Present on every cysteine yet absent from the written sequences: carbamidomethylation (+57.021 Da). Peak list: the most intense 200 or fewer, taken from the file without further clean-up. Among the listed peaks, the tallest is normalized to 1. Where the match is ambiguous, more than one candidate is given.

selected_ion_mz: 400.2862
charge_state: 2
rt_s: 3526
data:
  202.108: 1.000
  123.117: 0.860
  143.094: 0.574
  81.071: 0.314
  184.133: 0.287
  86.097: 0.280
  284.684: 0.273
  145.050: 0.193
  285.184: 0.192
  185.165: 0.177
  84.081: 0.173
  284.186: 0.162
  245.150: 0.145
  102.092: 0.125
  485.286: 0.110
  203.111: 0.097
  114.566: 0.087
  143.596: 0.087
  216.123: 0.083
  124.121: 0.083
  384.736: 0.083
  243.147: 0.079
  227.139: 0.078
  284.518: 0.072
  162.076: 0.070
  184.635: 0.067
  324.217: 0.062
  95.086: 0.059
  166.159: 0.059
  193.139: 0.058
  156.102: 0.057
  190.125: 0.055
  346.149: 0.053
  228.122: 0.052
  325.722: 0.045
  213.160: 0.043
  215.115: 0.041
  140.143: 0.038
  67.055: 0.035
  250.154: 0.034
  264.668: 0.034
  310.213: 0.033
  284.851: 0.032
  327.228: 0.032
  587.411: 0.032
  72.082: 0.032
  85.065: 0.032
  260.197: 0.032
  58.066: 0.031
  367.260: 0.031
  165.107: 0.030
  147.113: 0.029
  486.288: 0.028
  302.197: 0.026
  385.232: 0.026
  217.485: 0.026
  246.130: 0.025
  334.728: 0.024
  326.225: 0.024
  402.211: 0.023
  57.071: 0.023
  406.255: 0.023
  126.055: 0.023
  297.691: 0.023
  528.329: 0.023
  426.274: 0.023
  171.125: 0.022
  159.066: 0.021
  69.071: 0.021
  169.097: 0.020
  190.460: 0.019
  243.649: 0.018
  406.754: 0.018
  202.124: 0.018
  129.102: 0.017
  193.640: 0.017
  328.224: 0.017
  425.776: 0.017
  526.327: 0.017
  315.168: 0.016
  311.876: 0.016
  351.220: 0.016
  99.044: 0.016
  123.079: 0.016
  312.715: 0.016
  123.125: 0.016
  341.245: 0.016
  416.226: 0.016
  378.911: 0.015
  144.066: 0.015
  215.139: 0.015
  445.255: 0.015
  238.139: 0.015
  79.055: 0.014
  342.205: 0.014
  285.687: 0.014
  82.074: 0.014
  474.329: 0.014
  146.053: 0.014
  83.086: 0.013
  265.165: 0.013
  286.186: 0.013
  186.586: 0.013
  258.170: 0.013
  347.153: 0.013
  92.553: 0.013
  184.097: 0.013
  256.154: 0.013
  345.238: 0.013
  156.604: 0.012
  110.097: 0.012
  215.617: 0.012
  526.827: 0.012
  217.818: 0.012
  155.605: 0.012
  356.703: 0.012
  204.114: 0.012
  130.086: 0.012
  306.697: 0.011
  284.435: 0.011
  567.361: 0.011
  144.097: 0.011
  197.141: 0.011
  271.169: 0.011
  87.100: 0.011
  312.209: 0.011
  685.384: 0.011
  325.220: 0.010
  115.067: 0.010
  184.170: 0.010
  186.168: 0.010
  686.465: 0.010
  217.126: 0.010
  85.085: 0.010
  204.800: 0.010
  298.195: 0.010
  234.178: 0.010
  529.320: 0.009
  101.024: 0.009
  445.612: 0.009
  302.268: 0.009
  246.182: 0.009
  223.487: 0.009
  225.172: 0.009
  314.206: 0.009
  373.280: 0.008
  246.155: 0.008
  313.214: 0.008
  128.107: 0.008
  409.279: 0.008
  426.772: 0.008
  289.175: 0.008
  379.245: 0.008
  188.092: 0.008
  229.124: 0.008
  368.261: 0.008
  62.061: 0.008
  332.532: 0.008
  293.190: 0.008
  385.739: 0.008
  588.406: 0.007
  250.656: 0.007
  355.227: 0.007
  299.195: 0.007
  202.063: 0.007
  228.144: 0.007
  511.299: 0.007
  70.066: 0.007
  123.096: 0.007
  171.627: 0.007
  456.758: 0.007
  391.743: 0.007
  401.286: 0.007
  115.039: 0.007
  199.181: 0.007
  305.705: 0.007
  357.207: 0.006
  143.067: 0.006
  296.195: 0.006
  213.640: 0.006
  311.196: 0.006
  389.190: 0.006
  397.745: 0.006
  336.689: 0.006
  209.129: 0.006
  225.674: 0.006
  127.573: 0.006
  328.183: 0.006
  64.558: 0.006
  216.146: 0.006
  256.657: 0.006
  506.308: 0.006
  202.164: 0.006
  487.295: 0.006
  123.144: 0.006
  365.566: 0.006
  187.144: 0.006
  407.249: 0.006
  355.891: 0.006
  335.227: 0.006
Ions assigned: 147.11 y1 +K, 260.20 y2 +I, 373.28 y3 +I, 474.33 y4 +T, 587.41 y5 +L, 213.16 b2 +IV, 129.10 y1-H2O, 130.09 y1-NH3, 409.28 b4-H2O, 185.17 a2, 72.08 immonium V, 84.08 immonium K-NH3, 86.10 immonium L/I, 85.09 immonium K-NH3 13C, 87.10 immonium L/I 13C, 186.17 a2 13C
Candidate: IVLTIIK (85%)
Chemical formula: C39H74N8O9
Calculated mass: 798.5579 Da
Precursor error: -0.0 ppm
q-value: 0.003
Source protein: Adenosylhomocysteinase (SAH1, D7G8Q4)
Position in protein: 172-178
Organism: Ectocarpus siliculosus
Neutral mass: 798.558 Da
Order not fixed by the main ion series: I1-V2

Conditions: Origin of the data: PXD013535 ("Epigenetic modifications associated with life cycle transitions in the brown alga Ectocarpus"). Sampled organism(s): Ectocarpus siliculosus. Sample conditions: strain: Ec32; material: histones from isolated nuclei; extract: acid-extracted histones, SDS-PAGE gel band, protease digest. Cleavage enzyme: trypsin. Data were collected with HCD fragmentation on Q Exactive HF-X.